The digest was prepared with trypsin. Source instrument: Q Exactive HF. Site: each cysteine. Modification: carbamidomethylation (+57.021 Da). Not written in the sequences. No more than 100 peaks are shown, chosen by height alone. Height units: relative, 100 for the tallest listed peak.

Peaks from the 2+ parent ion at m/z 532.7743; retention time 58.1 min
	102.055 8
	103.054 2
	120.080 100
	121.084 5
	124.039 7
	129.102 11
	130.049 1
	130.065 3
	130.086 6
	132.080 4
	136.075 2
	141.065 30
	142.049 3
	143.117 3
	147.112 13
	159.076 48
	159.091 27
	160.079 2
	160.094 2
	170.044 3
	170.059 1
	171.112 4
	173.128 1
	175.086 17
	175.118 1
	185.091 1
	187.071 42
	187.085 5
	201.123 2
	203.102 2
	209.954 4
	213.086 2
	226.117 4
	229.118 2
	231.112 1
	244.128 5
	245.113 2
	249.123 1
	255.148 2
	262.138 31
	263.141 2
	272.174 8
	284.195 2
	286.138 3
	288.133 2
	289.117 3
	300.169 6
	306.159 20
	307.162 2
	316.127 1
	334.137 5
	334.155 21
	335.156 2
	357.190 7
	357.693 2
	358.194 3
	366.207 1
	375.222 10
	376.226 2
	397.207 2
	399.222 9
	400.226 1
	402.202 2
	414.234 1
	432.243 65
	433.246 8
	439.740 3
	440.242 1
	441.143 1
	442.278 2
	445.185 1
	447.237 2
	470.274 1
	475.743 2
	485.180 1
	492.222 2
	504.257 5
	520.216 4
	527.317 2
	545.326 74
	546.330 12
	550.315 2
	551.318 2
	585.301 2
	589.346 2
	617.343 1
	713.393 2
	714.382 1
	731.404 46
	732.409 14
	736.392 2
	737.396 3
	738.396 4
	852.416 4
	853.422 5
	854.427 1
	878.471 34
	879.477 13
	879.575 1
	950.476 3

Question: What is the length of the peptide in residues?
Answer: Number of residues: 9.

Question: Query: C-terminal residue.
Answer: K, that is, lysine.

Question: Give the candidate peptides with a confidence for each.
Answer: GEFWLGLDK
Reliability: confident, 99%

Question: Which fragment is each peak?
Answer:
120.080 → imm(F)
545.326 → y5+
432.243 → y4+
159.076 → a2+
731.404 → y6+
187.071 → b2+
878.471 → y7+
262.138 → y2+
159.091 → imm(W)
334.155 → internal-FW
306.159 → internal-FW-CO
732.409 → y6+ isotope
879.477 → y7+ isotope
147.112 → y1+
546.330 → y5+ isotope
129.102 → y1-H2O+
375.222 → y3+
399.222 → internal-LGLD
102.055 → imm(E)
433.246 → y4+ isotope
272.174 → internal-WL-CO
357.190 → internal-WLG
300.169 → internal-WL
130.086 → y1-NH3+
244.128 → y2-H2O+
121.084 → imm(F) isotope
504.257 → y8++
334.137 → b3+
171.112 → internal-LG
520.216 → b4+
286.138 → internal-GLD
143.117 → internal-LG-CO
358.194 → internal-WLG isotope
439.740 → y7++
335.156 → internal-FW isotope
492.222 → a4+
201.123 → internal-LD-CO
527.317 → y5-H2O+
447.237 → internal-FWL
229.118 → internal-LD
160.094 → imm(W) isotope
284.195 → internal-LGL
307.162 → internal-FW-CO isotope
713.393 → y6-H2O+
245.113 → y2-NH3+
160.079 → a2+ isotope
376.226 → y3+ isotope
263.141 → y2+ isotope
714.382 → y6-NH3+
366.207 → y6++
316.127 → b3-H2O+
440.242 → y7++ isotope
470.274 → internal-WLGL
414.234 → y4-H2O+
400.226 → internal-LGLD isotope